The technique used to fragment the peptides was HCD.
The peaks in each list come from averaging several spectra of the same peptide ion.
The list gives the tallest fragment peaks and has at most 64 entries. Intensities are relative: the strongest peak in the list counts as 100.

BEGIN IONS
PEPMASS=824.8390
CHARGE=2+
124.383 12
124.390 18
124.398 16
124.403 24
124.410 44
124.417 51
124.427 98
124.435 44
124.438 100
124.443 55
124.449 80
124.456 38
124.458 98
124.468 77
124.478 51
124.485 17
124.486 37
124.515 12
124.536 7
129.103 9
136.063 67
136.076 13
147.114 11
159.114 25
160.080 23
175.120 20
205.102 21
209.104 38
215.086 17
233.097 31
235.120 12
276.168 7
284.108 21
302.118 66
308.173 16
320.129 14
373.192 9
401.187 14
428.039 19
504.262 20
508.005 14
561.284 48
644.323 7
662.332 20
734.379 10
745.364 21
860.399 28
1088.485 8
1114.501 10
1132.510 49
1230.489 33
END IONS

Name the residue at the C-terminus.
R, arginine.

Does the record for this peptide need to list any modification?
Yes. Present: phosphorylation on T9.

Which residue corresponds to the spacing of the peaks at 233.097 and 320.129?
The peaks are 87.032 apart, matching serine (S) with residue mass 87.032.

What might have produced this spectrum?
MTSVGSQDT[Phospho]TGPMTR [0.85]; MTSVGSQDTT[Phospho]GPMTR [0.10]
The peaks do not settle the modification site.

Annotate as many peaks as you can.
- y_1, 175.120
- a_2, 205.102
- b_2-H2O, 215.086
- b_2, 233.097
- y_2, 276.168
- b_3-H2O, 302.118
- b_3, 320.129
- y_7-H3PO4^2, 373.192
- b_4-H2O, 401.187
- y_4, 504.262
- y_5, 561.284
- y_6-H2O, 644.323
- y_6, 662.332
- y_7-H3PO4, 745.364
- y_8-H3PO4, 860.399
- y_11-H3PO4, 1132.510
- y_11, 1230.489

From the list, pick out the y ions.
y1, y2, y4, y5, y6 and y11.

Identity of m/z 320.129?
m/z: 320.129 | Ion: b_3 | Description: the first 3 residues (MTS), charge 1+

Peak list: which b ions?
b2 and b3.